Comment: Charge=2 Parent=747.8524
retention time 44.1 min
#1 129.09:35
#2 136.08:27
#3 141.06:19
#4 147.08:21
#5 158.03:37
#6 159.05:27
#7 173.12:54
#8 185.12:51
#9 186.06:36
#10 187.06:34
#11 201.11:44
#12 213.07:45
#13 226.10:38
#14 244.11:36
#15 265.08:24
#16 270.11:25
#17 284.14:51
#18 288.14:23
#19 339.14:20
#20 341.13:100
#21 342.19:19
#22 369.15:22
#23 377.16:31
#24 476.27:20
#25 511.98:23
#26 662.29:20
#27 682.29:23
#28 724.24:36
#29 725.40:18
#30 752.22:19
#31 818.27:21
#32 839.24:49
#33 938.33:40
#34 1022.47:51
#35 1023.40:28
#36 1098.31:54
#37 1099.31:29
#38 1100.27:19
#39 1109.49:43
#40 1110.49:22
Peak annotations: 147.08: y1+ +K, 724.24: y6+, 839.24: y7+ +D, 938.33: y8+ +V, 1098.31: y9+ +C[+57.0215], 213.07: b2+ +VI, 284.14: b3+ +A, 129.09: y1-H2O+, 185.12: a2+, 369.15: a4+, 725.40: y6+ isotope, 1099.31: y9+ isotope
Ranking:
- VIAIC[+57.0215]VDGSE[+57.0215]C[+57.0215]SK [0.70]

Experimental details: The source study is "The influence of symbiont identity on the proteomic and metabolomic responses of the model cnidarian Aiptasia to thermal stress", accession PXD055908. Sample: Exaiptasia diaphana. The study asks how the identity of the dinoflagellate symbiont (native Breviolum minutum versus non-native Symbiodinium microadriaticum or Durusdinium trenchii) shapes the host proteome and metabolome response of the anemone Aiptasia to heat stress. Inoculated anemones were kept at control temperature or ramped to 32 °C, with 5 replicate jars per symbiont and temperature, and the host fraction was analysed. Recorded for this sample: material: host tissue fraction (symbionts removed). Proteins were cut into peptides with trypsin. Spectra were acquired by HCD fragmentation; the instrument was Orbitrap Fusion Lumos. MS2 resolution: low (0.5 m/z tolerance).